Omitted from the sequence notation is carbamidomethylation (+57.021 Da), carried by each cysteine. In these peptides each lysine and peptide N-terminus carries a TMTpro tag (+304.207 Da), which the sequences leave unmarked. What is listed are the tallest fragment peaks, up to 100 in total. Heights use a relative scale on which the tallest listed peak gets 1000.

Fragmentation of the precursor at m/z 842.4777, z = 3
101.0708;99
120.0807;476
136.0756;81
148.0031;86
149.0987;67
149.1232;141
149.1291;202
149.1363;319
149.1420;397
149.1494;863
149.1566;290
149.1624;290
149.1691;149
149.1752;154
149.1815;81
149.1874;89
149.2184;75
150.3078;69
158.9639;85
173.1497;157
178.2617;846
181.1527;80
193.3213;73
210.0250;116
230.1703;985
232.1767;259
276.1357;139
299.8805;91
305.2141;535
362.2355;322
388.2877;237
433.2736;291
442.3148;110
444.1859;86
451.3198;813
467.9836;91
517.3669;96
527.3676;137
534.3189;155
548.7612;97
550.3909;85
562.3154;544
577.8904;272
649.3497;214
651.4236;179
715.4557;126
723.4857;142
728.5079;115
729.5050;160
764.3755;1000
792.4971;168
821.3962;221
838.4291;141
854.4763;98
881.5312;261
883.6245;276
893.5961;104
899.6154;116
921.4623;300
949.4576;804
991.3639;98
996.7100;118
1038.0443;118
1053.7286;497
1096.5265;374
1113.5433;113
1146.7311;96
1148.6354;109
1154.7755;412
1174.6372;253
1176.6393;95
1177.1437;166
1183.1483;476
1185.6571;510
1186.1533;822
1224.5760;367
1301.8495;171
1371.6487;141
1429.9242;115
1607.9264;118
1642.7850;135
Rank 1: GAESDGQFQFTGIKK
Conf.: 99%
Modifications: only the fixed ones; Molecular formula: C95[13C]21H184N22[15N]6O33; Calculated monoisotopic mass: 2524.4107 Da; Precursor error: +0.2 ppm; Bonds covered: 14 of 14; Source protein: ATP synthase F(0) complex subunit k, mitochondrial (Atp5mk, Q78IK2); Location: 3-17; Residues the ladder does not order: none
Labelled peaks:
b5	764.3755
y1	451.3198
b7	949.4576
b3	562.3154
tag ion	305.2141
y4	1053.7286
imm(F)	120.0807
y5	1154.7755
b8	1096.5265
b9	1224.5760
b1	362.2355
a7	921.4623
b2	433.2736
y2	883.6245
y5²⁺	577.8904
y10²⁺	881.5312
b6	821.3962
b4	649.3497
y6²⁺	651.4236
y6	1301.8495
a3	534.3189
b10	1371.6487
int(QF)	276.1357
y4²⁺	527.3676
b13	1642.7850
y7²⁺	715.4557
y3	996.7100
b14²⁺	1038.0443
y2²⁺	442.3148
imm(Q)	101.0708

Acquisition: Species of origin: Mus musculus. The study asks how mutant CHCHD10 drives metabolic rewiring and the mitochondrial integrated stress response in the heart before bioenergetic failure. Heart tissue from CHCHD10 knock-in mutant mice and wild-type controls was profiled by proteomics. Digested with trypsin. These are HCD spectra acquired on Orbitrap Fusion Lumos.